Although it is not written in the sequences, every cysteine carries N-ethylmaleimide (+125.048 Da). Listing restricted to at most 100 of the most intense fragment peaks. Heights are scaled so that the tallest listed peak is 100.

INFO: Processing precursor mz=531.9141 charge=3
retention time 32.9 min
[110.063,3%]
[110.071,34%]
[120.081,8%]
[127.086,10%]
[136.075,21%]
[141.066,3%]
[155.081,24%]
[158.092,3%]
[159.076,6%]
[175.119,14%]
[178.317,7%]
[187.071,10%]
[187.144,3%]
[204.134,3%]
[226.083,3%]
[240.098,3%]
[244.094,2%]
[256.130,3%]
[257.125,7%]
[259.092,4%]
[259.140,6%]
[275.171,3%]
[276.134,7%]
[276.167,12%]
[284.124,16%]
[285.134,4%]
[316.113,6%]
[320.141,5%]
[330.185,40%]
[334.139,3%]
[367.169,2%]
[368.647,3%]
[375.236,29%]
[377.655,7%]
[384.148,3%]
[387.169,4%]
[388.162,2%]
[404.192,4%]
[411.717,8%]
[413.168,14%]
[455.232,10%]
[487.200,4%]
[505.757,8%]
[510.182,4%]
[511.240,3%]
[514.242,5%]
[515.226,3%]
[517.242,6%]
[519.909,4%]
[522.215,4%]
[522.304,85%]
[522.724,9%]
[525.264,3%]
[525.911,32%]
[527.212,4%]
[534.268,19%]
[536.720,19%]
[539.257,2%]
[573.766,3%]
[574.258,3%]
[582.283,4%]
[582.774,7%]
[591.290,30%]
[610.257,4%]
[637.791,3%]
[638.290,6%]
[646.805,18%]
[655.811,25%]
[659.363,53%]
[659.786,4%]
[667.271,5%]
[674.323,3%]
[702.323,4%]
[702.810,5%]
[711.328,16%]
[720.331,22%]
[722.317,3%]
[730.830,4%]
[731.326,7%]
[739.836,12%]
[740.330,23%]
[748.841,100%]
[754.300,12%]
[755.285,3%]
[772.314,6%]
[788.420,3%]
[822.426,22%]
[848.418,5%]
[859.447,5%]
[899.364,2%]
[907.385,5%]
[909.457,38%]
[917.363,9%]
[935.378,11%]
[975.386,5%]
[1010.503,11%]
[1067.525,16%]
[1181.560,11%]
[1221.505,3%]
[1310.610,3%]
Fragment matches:
748.841  y13^2+
522.304  y4
659.363  y5
330.185  y5^2+
909.457  y7
110.071  Imm-H
525.911  parent-H2O^3+
591.290  y10^2+
375.236  y3
655.811  y11^2+
155.081  b2
740.330  y13-NH3^2+
822.426  y6
720.331  y12^2+
136.075  Imm-Y
534.268  y9^2+
536.720  b10^2+
646.805  y11-H2O^2+
284.124  b3
1067.525  y9
711.328  y12-H2O^2+
413.168  b4
175.119  y1
276.167  y2
739.836  y13-H2O^2+
754.300  b8-H2O
1181.560  y10
935.378  b9
1010.503  y8
455.232  y7^2+
127.086  a2
187.071  int. GE
917.363  b9-H2O
120.081  Imm-F
411.717  y6^2+
505.757  y8^2+
582.774  y10-NH3^2+
772.314  b8
259.140  y2-NH3
159.076  int. GT
316.113  int. GEE
667.271  b7-H2O
907.385  a9
659.786  b12^2+
527.212  b5
285.134  int. HF
510.182  b5-NH3
610.257  b11^2+
582.283  y10-H2O^2+
259.092  int. EE
141.066  int. GT-H2O
755.285  b8-NH3
226.083  int. EN-H2O
1310.610  y11
525.264  y9-H2O^2+
256.130  a3
158.092  y1-NH3
388.162  int. SYH
244.094  int. EN
Assignment: PGEENGTSYHFVTR
Reliability: 99%
Formula: C69H100N20O24; Explained intensity: 85%; Measured neutral mass: 1592.720 Da; Residues whose order the peaks leave open: none

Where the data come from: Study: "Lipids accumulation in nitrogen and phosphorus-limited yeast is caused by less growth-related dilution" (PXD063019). The study's record names Yarrowia lipolytica and Rhodotorula toruloides. Sample conditions: strain: IFO0880; material: cells; method: label-free data-dependent acquisition, Orbitrap Fusion Lumos. Proteins were digested with trypsin. Fragmentation mode: HCD.